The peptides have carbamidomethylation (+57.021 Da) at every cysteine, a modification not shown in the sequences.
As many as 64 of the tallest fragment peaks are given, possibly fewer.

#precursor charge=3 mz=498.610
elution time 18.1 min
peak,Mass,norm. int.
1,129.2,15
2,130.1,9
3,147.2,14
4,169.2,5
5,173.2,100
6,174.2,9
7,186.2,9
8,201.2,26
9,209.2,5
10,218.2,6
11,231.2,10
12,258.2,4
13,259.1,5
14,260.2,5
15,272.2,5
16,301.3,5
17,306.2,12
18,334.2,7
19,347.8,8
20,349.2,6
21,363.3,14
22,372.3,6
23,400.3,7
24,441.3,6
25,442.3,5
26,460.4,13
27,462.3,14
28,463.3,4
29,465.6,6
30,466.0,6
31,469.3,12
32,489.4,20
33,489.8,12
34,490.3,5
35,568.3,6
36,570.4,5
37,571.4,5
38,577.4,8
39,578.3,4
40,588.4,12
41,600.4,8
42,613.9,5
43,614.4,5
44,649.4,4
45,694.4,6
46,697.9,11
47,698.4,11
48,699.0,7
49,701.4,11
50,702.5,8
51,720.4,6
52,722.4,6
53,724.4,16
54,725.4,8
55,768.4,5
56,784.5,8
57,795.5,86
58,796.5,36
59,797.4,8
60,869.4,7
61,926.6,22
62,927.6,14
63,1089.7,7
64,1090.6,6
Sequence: VPAHYPQIQEAIK, 90%
PTMs: none | Chemical formula: C69H108N18O19 | Monoisotopic mass: 1492.8038 Da | Backbone bonds with an ion: 9 of 12 | Protein match: Transcription termination factor FttA (fttA, A9A2U6) | Position in protein: 632-644 | Protein's organism: Nitrosopumilus maritimus | Measured neutral mass: 1492.808 Da | Order taken from the database: P6-Q7, E10-I12
Matched peaks:
129.2,y1-H2O
147.2,y1
169.2,a2
460.4,y4
568.3,b5
570.4,y5-H2O
588.4,y5
613.9,y10²⁺
649.4,y11²⁺
697.9,y12²⁺
701.4,y6
926.6,y8
927.6,y8 iso1
1089.7,y9
1090.6,y9 iso1

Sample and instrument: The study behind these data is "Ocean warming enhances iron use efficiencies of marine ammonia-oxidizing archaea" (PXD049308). Sample: Nitrosopumilus maritimus SCM1. Conditions of this sample: strain: SCM1; material: whole cells; medium: trace metal clean medium with 1 mM ammonia. Peptides were generated by digestion with trypsin. Acquisition instrument: Orbitrap Fusion. MS2 resolution: low (0.5 m/z tolerance).